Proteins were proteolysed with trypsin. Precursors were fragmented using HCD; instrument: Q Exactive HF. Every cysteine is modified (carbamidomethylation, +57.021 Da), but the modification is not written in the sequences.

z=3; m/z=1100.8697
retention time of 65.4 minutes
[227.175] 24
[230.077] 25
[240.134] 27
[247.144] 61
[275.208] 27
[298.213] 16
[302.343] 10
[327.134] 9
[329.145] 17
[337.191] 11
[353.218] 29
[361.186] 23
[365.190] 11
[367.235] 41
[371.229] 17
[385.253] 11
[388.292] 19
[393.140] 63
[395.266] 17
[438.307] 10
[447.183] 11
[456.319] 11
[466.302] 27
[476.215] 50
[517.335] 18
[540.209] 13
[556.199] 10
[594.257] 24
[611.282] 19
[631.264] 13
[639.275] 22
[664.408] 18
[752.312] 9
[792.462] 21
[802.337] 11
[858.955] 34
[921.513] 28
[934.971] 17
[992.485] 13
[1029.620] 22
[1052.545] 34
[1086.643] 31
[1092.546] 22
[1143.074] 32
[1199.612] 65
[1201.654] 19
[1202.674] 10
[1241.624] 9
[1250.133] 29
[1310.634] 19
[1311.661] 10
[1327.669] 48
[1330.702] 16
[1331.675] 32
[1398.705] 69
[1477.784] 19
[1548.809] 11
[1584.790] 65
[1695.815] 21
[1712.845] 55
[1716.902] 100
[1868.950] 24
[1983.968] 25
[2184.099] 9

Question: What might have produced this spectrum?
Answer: FVNDYYTLTSIDGVQWAQFMEQFEIKK
P(correct): 0.99

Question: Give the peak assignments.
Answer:
mz,ion
230.077,int(ND)
247.144,b2
275.208,y2
327.134,int(YY)
329.145,int(VND)
353.218,int(EIK-H2O)
361.186,b3
371.229,int(EIK)
388.292,y3
393.140,int(NDY)
476.215,b4
517.335,y4
611.282,a5
639.275,b5
664.408,y5
792.462,y6
802.337,b6
921.513,y7
934.971,y15²⁺
992.485,y16²⁺
1052.545,y8
1092.546,y18²⁺
1143.074,y19²⁺
1199.612,y9
1241.624,y21-NH3²⁺
1250.133,y21²⁺
1310.634,y10-NH3
1327.669,y10
1331.675,y22²⁺
1398.705,y11
1584.790,y12
1695.815,y13-NH3
1712.845,y13
1868.950,y15
1983.968,y16
2184.099,y18

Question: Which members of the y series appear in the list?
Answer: y2, y3, y4, y5, y6, y7, y8, y9, y10, y11, y12, y13, y15, y16, y18, y19, y21 and y22.

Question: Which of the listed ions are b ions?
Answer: b2, b3, b4, b5 and b6.

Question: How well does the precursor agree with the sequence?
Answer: The calculated m/z comes out at 1100.8689, for an error of +0.7 ppm.

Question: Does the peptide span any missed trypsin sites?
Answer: 1, namely after K26.